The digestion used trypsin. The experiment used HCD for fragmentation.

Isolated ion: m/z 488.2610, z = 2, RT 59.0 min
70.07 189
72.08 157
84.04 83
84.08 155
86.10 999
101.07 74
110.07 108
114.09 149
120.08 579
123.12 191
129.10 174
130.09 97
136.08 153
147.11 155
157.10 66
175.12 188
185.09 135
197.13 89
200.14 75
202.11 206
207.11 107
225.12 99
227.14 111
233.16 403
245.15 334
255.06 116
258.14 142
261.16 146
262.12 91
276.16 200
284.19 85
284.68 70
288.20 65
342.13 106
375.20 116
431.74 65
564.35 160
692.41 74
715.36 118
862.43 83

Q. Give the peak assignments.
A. 147.11 is y1 +K, 276.16 is y2 +E, 715.36 is y6, 862.43 is y7 +F, 261.16 is b2 +IF, 375.20 is b3 +N, 129.10 is y1-H2O, 130.09 is y1-NH3, 258.14 is y2-H2O, 233.16 is a2, 262.12 is FN internal, 342.13 is PDE internal, 70.07 is P immonium, 84.04 is E-H2O immonium, 84.08 is K-NH3 immonium, 86.10 is L/I immonium, 120.08 is F immonium

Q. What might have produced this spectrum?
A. IFNIPDEK
Certainty: high

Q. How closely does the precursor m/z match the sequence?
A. That is an error of +0.2 ppm, since the calculated m/z is 488.2609.

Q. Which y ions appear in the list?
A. y1, y2, y6 and y7.